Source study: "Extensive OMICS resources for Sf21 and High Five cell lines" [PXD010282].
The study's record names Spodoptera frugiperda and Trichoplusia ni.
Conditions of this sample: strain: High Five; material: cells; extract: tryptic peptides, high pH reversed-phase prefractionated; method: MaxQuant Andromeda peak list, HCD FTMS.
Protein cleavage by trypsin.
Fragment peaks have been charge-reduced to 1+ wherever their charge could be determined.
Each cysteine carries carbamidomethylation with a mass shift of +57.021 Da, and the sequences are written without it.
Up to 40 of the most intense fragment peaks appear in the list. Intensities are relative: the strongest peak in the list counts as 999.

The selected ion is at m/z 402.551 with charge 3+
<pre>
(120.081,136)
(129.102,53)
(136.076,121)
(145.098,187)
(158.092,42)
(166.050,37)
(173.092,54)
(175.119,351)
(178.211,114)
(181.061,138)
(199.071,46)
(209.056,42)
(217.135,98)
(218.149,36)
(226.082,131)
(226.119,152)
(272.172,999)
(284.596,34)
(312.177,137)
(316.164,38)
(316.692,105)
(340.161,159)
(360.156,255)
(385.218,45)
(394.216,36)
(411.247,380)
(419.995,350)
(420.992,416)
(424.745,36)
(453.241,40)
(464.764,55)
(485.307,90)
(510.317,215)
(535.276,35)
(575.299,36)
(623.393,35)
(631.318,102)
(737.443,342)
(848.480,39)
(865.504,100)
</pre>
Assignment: ENPQNLVVHR [near certain, 99%]
Formula: C51H84N18O16; Calculated monoisotopic mass: 1204.6313 Da; Explained intensity: 34%; Bonds covered: 7 of 9; Observed mass: 1204.631 Da; Order not shown by the fragments: E1-P3
Peak identities: y1 at 175.119 | y2 at 312.177 | y3 at 411.247 | y4 at 510.317 | y5 at 623.393 | y6 at 737.443 | y7 at 865.504 | y1-NH3 at 158.092 | y3-NH3 at 394.216 | y7-NH3 at 848.480 | y7-NH3++ at 424.745 | b2-H2O at 226.082 | internal-NPQ at 340.161